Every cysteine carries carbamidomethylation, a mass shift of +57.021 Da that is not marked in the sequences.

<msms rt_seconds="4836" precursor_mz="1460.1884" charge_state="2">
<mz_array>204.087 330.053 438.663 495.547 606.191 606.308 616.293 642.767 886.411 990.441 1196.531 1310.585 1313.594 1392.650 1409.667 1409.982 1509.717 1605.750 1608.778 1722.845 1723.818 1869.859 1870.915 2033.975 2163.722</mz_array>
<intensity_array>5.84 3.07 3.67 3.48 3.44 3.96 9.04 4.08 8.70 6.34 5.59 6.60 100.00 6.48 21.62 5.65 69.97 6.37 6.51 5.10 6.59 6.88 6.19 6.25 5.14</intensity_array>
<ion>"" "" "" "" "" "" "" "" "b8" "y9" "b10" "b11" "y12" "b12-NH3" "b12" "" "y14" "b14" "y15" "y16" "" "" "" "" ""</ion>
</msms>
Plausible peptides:
1. LLSQEEGEYFNVPVPPEGSEGNEELR with an M+1 precursor, probability 60%
Neutral mass: 2918.362 Da (M+1 peak)

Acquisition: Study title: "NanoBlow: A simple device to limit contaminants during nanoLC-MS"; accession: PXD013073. The sample analysed here came from Mus musculus. Sample details: material: brain tryptic digest; dose: 100 ng peptide injected. enzyme=trypsin. MS2 spectra: HCD, acquired on Q Exactive.